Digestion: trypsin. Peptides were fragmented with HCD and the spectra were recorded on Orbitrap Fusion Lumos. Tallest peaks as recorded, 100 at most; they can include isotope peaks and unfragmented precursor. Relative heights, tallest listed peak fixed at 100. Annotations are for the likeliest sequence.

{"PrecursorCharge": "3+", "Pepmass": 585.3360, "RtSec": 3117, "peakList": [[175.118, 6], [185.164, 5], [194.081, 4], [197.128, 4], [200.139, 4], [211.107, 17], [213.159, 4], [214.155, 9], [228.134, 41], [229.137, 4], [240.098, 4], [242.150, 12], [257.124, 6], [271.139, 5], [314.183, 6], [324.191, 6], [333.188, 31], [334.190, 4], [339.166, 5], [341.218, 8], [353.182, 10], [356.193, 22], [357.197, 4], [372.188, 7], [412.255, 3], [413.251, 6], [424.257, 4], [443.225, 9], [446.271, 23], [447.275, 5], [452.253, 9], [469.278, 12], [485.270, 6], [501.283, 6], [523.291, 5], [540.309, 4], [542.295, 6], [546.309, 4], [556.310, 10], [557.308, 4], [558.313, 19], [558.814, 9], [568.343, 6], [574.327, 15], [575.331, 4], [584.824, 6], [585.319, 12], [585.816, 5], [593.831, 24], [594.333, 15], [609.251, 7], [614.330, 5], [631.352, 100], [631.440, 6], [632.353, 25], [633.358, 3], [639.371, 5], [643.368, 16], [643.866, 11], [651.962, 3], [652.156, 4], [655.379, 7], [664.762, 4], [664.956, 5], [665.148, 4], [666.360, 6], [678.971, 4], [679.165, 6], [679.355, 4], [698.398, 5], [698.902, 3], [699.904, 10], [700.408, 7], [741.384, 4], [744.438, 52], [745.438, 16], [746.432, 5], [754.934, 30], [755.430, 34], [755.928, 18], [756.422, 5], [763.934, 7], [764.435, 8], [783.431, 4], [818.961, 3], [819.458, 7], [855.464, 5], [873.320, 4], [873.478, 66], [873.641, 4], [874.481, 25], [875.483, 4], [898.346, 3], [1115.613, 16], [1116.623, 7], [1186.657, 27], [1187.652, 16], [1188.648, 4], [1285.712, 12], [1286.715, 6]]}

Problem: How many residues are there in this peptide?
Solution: 15 residues in total.

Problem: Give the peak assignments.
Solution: 631.352 y6; 873.478 y8; 744.438 y7; 228.134 b2; 755.430 y13-NH3++; 333.188 y3; 754.934 y13-H2O++; 1186.657 y10; 632.353 y6 isotope; 874.481 y8 isotope; 593.831 y10++; 446.271 y4; 356.193 b3; 558.313 y9++; 755.928 y13-NH3++ isotope; 211.107 b2-NH3; 745.438 y7 isotope; 643.368 y11++; 1187.652 y10 isotope; 1115.613 y9; 574.327 y5; 594.333 y10++ isotope; 1285.712 y11; 242.150 internal-QL; 469.278 b4; 643.866 y11++ isotope; 556.310 y5-H2O; 699.904 y12++; 214.155 internal-QL-CO; 443.225 internal-AK[+114.0429]E; 452.253 b4-NH3; 558.814 y9++ isotope; 341.218 internal-QLV; 764.435 y13++ isotope; 763.934 y13++; 700.408 y12++ isotope; 1116.623 y9 isotope; 819.458 y14-NH3++; 372.188 internal-K[+114.0429]E; 175.118 y1; 314.183 internal-AK[+114.0429]; 1286.715 y11 isotope; 485.270 internal-K[+114.0429]EL; 413.251 internal-VAK[+114.0429]; 568.343 b5; 542.295 internal-VAK[+114.0429]E; 257.124 internal-QQ; 185.164 internal-LV-CO; 447.275 y4 isotope; 639.371 b6; 614.330 y6-NH3; 855.464 y8-H2O; 339.166 b3-NH3; 875.483 y8 2nd isotope; 229.137 b2 isotope; 575.331 y5 isotope; 213.159 internal-LV; 200.139 a2; 334.190 y3 isotope; 357.197 b3 isotope; 1188.648 y10 2nd isotope; 557.308 y5-H2O isotope; 818.961 y14-H2O++; 633.358 y6 2nd isotope; 412.255 internal-QLVA

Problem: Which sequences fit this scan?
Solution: VQQLVAK[+114.0429]ELGQIGTR
Match probability: 99%